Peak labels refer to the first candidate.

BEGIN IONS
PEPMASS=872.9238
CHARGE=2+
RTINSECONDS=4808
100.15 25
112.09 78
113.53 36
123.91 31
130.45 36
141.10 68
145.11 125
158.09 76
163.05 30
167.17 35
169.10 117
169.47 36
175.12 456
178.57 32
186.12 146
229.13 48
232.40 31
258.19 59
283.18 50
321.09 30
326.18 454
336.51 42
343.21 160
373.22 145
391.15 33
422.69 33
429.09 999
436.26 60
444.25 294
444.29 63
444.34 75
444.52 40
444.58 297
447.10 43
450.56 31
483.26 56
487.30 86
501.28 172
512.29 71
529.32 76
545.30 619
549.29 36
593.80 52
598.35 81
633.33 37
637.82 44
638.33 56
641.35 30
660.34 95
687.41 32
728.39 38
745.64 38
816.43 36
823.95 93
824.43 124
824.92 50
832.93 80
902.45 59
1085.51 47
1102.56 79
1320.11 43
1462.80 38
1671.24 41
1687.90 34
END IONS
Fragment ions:
ion	m/z
y1 +R	175.12
y3 +PA	343.21
y4 +T	444.25
y5 +T	545.30
y6 +D	660.34
y8 +LE	902.45
b1 +(itraq4)-L	258.19
b2 +D	373.22
b3 +R	529.32
b7	1085.51
y1-NH3	158.09
y2-NH3	229.13
y3-NH3	326.18
y11-H3PO4++	637.82
b3-NH3	512.29
b4-H3PO4	598.35
b8-H3PO4	1102.56
precursor-H3PO4++	823.95
internal PA-CO	141.10
internal PA	169.10
imm(R-NH3)	112.09
whole tag	145.11
y11-H3PO4++ isotope	638.33
Possible identities:
#1 (itraq4)-LDRS(ph)FLEDTTPAR - 99%
Elemental formula: C69[13C]3H118N20[15N]O27P; Monoisotopic mass: 1743.8315 Da; Error: +0.9 ppm; Backbone bonds with an ion: 9 of 12

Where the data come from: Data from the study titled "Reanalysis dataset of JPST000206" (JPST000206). Taxonomy: Homo sapiens. Quantitative phosphoproteomics comparing a metastatic clone of the colorectal cancer cell line HCT116 with its non-metastatic parent clone. Sample details: strain: HCT116; material: cells; extract: IMAC phosphopeptide enrichment; itraq mix: metastatic clone (116, 117) and non-metastatic parent clone (114, 115). Proteolysis: trypsin. Mass spectrometer used: LTQ Orbitrap Velos.